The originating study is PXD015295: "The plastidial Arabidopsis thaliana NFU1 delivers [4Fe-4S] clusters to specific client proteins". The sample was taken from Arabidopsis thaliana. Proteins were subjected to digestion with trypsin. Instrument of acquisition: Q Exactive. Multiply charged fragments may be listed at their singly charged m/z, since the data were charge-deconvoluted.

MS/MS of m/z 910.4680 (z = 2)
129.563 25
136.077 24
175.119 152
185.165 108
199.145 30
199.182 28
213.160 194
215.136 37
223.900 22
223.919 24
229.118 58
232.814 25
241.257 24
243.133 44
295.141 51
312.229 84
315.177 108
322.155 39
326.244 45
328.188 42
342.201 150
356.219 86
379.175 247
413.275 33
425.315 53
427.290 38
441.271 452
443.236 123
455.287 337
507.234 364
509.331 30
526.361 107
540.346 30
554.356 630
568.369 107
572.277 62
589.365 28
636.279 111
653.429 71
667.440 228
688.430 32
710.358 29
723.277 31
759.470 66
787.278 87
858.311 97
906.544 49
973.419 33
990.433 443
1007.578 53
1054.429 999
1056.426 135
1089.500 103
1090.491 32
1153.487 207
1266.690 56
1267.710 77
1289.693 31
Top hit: IVVELIVPVAC[Trioxidation]EQGM[Oxidation]R, 0.90
Modifications: trioxidation on C11 and oxidation on M15 | Formula: C77H134N20O26S2 | Monoisotopic mass: 1818.9220 Da | Precursor mass error: -0.3 ppm | Backbone bonds with an ion: 13 of 15 | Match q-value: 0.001 | Order not fixed by the main ion series: I1-V2, P8-V9
Peak identities: 1054.429 -> y9, 554.356 -> b5, 441.271 -> b4, 990.433 -> y9-CH4SO, 507.234 -> y4, 455.287 -> int. VELI, 379.175 -> y3, 667.440 -> b6, 213.160 -> b2, 175.119 -> y1, 342.201 -> int. VEL, 443.236 -> y4-CH4SO, 636.279 -> y5, 185.165 -> a2, 315.177 -> y3-CH4SO, 526.361 -> a5, 1089.500 -> y10-CH4SO, 858.311 -> y7, 787.278 -> y6, 356.219 -> int. ELI, 312.229 -> b3, 572.277 -> y5-CH4SO, 229.118 -> int. VE, 326.244 -> int. LIV, 243.133 -> int. EL, 328.188 -> int. VVE, 322.155 -> y2, 413.275 -> a4, 723.277 -> y6-CH4SO, 199.145 -> int. VV